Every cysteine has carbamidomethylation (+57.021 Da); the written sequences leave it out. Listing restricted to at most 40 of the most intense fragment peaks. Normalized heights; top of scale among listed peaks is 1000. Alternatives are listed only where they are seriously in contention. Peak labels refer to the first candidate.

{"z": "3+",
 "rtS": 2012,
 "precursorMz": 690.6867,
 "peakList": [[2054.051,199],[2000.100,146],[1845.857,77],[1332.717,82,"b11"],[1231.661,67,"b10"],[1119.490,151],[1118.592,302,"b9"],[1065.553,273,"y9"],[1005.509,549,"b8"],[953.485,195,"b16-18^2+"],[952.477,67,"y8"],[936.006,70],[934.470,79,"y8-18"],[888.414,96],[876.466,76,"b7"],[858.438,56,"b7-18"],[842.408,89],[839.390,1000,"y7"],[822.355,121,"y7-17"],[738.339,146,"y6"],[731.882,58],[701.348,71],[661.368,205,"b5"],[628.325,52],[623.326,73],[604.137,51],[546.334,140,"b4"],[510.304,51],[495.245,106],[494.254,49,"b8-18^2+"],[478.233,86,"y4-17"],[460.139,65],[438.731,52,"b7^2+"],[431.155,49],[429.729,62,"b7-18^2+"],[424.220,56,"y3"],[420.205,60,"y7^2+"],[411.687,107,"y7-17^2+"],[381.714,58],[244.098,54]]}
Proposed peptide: RLIYDQSELITNEANYK
Confidence: firm
Modifications: none | Matched intensity: 72% | Backbone bonds with an ion: 8 of 16 | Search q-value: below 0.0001 | Protein's organism: Flavobacterium johnsoniae | Residues whose order the peaks leave open: R1-Y4, Q6-S7, N12-A14, N15-K17

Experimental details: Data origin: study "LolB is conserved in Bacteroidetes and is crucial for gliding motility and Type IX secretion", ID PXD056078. This sample is of Flavobacterium johnsoniae origin. Protein cleavage by trypsin. MS instrument: timsTOF Pro.